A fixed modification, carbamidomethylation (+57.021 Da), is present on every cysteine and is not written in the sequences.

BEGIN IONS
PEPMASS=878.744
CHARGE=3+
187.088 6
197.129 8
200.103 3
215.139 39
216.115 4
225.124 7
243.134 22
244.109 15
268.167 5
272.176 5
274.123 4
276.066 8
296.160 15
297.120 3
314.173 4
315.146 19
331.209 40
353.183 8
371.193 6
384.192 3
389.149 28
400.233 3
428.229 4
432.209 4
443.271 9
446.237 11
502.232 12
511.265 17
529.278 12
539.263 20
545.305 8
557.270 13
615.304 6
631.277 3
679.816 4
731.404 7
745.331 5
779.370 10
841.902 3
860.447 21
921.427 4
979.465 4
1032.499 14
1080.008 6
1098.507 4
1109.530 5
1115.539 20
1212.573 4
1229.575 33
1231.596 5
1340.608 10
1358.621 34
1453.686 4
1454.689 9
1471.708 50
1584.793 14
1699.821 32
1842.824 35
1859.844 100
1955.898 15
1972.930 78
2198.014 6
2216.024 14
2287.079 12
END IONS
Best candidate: unassigned

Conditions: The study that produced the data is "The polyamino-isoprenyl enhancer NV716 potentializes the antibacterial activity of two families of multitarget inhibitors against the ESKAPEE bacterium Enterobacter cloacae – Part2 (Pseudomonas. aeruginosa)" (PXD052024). Species: Pseudomonas aeruginosa BWHPSA046. Recorded for this sample: strain: PAO1; material: total cell lysate; extract: streptavidin enrichment of desthiobiotin-clicked proteins. Enzyme used for proteolysis: trypsin. The peptides were measured on Q Exactive Plus. Fragments with a clear isotope pattern were recalculated as singly charged ions.